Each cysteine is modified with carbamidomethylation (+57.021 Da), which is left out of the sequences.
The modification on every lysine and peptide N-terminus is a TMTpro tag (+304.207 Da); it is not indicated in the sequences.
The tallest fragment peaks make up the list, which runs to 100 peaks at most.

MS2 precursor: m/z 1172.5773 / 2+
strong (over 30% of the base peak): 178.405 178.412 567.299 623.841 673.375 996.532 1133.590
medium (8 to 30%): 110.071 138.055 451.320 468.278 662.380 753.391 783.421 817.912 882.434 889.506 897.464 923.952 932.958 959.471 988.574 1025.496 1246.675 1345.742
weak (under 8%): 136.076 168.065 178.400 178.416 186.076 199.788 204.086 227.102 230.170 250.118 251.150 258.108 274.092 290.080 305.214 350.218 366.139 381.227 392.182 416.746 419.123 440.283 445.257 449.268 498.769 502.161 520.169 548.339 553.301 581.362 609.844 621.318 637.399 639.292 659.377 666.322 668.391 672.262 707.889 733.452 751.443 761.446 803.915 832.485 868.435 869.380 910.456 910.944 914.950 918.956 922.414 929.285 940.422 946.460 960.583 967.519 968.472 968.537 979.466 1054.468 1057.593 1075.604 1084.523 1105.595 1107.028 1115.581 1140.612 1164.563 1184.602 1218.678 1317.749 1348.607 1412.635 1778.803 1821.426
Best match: YLSDNVHLVCEETANYL
Confidence: confident
PTMs: only the fixed ones
Molecular formula: C97[13C]7H159N23[15N]2O34S
Theoretical neutral mass: 2343.1378 Da
Intensity explained: 46%
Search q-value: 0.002
Protein: Hsp90 co-chaperone Cdc37 (CDC37, Q16543)
Protein positions: 174-190
Protein's organism: Homo sapiens
Order not shown by the fragments: none
Peak identities: 468.278 b1, 581.362 b2, 668.391 b3, 783.421 b4, 897.464 b5, 996.532 b6, 1133.590 b7, 1246.675 b8, 623.841 b8++, 1345.742 b9, 673.375 b9++, 753.391 b10++, 817.912 b11++, 882.434 b12++, 932.958 b13++, 968.472 b14++, 1025.496 b15++, 1107.028 b16++, 392.182 y3-NH3, 1115.581 b7-H2O, 923.952 b13-H2O++, 959.471 b14-H2O++, 440.283 a1, 968.537 a6, 1105.595 a7, 1218.678 a8, 1317.749 a9, 251.150 internal HL, 290.080 internal CE, 350.218 internal VHL, 419.123 internal CEE, 520.169 internal CEET, 110.071 H immonium, 136.076 Y immonium, 305.214 whole tag

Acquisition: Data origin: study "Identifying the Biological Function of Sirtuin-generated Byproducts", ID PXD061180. The origin of the sample is Homo sapiens. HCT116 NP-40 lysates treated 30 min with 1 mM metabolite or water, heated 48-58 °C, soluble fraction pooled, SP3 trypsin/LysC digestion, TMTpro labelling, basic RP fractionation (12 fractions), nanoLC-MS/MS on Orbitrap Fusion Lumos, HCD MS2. The sample: strain: HCT116; material: cell lysate; extract: soluble fraction after 48-58 °C heat gradient; multiplexed treatments: water control, O-acetyl-ADP-ribose, ADP-ribose, nicotinamide, NAD, AMP (1 mM each). Enzyme: trypsin. The spectra come from Orbitrap Fusion Lumos, and fragmentation was by HCD.